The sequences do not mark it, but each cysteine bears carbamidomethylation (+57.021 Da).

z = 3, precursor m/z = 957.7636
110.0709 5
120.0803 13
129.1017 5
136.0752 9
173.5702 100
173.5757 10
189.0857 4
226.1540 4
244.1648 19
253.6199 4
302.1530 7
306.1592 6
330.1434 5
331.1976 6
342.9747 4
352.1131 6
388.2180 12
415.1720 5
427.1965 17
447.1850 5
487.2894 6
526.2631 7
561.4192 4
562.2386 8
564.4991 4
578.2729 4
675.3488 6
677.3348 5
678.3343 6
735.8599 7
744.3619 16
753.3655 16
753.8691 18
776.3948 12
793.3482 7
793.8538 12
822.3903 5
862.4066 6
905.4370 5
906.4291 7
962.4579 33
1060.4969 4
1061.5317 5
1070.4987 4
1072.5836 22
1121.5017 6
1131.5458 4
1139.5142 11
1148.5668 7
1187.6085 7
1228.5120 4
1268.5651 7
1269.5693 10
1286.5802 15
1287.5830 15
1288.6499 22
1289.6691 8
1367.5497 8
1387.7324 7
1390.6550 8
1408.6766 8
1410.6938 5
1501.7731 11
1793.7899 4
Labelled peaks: 244.1648 (y2), 331.1976 (y3), 388.2180 (y4), 487.2894 (y5), 675.3488 (y7), 776.3948 (y8), 905.4370 (y9), 962.4579 (y10), 1061.5317 (y11), 1228.5120 (y12), 793.3482 (y15^2), 578.2729 (b5), 862.4066 (b7), 1139.5142 (b9), 1286.5802 (b10), 129.1017 (y1-H2O), 226.1540 (y2-H2O), 1390.6550 (y14-H3PO4), 744.3619 (y15-H3PO4^2), 447.1850 (b4-H2O), 1121.5017 (b9-H2O), 1268.5651 (b10-H2O), 906.4291 (b15-H3PO4^2), 189.0857 (a2), 415.1720 (int HYN), 562.2386 (int FHYN), 110.0709 (H immonium), 120.0803 (F immonium), 136.0752 (Y immonium), 793.8538 (y15^2 13C), 1269.5693 (b10-H2O 13C), 1287.5830 (b10 13C)
Best hit: TDTFLFHYNFPPYS[Phospho]VGETGMVGSPK, 0.99
Formula: C130H184N29O41PS
Error: +0.9 ppm
Bonds covered: 14 of 24
Neutral mass: 2870.269 Da
Residues whose order the peaks leave open: T1-L5, F6-H7, Y8-N9, P11-Y13, G19-M20, P24-K25

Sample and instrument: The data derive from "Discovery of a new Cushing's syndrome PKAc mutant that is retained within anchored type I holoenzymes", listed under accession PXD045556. Organisms in this study: Escherichia coli and Homo sapiens.